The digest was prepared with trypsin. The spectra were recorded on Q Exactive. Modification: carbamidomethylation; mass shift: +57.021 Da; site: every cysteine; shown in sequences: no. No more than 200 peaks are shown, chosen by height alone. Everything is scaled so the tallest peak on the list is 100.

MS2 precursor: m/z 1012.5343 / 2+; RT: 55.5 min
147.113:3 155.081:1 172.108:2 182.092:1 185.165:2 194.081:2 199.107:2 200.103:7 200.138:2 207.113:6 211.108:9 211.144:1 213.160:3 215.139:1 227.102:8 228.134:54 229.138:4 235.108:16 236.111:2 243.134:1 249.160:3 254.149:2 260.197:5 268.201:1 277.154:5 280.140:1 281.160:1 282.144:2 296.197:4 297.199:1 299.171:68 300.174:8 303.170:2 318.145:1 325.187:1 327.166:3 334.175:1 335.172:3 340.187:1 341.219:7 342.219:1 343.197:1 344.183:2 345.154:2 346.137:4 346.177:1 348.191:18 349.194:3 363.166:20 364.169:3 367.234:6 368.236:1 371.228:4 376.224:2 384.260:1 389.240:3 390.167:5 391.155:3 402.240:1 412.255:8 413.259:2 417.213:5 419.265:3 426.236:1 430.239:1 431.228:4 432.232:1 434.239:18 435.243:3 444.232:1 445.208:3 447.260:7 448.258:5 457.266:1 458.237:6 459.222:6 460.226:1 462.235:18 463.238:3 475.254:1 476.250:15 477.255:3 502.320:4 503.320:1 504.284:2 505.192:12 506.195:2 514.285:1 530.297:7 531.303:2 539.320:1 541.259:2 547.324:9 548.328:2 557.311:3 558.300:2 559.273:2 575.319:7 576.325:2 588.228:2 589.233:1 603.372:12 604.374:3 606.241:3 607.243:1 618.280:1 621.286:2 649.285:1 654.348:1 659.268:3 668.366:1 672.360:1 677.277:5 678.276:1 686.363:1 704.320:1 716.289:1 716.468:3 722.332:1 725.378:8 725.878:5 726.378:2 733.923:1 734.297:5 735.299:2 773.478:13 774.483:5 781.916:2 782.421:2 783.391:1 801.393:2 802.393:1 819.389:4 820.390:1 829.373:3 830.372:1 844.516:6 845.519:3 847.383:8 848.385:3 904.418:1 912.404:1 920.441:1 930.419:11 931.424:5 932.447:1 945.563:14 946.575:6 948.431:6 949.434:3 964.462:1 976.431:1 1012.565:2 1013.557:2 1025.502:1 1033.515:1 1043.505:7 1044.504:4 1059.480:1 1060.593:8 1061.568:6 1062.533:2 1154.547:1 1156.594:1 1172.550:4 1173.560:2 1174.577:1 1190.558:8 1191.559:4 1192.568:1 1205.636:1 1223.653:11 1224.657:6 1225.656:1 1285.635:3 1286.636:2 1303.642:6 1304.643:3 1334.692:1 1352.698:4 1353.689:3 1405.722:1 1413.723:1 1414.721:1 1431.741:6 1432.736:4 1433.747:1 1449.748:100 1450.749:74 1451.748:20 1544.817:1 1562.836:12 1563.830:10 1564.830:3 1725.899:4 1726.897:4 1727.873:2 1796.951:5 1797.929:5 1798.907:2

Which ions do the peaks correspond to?
y1 (147.113), y2 (260.197), y3 (389.240), y4 (502.320), y5 (603.372), y7 (773.478), y8 (844.516), y9 (945.563), y10 (1060.593), y11 (1223.653), y12 (1352.698), y13 (1449.748), y13++ (725.378), y14 (1562.836), y14++ (781.916), y15 (1725.899), b2 (228.134), b3 (299.171), b4 (462.235), b5 (575.319), y3-H2O (371.228), y11-H2O (1205.636), y12-H2O (1334.692), y13-H2O (1431.741), y14-H2O (1544.817), b2-NH3 (211.108), b3-H2O (281.160), b3-NH3 (282.144), b4-NH3 (445.208), b5-H2O (557.311), a2 (200.138), a4 (434.239), a5 (547.324), internal QA-CO (172.108), internal PE-CO (199.107), internal QA (200.103), internal AY-CO (207.113), internal LP (211.144), internal LT (215.139), internal PE (227.102), internal AY (235.108), internal IE (243.134), internal YL-CO (249.160), internal YL (277.154), internal LPE (340.187), internal TAGL (343.197), internal TIE (344.183), internal AYL (348.191), internal QAY (363.166), internal PEY (390.167), internal LTIE (457.266), internal QAYL (476.250), internal PEYD (505.192), internal PEYDT (606.241), internal PEYDTA (677.277), b2 iso1 (229.138), internal AY iso1 (236.111), b3 iso1 (300.174), internal AYL iso1 (349.194), internal QAY iso1 (364.169), a4 iso1 (435.243), b4 iso1 (463.238), internal QAYL iso1 (477.255), y4 iso1 (503.320), internal PEYD iso1 (506.195), a5 iso1 (548.328), b5 iso1 (576.325), y5 iso1 (604.374), internal PEYDT iso1 (607.243), internal PEYDTA iso1 (678.276), y13++ iso1 (725.878), y13++ iso2 (726.378), y7 iso1 (774.483), y14++ iso1 (782.421), y8 iso1 (845.519), y11 iso1 (1224.657), y11 iso2 (1225.656), y13-H2O iso1 (1432.736), y13-H2O iso2 (1433.747), y13 iso1 (1450.749), y13 iso2 (1451.748), y14 iso1 (1563.830), y14 iso2 (1564.830), y15 iso1 (1726.897)

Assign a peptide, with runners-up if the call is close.
VQAYLPEYDTAGLTIEIK
Estimated confidence: 99%
Other possibilities: none found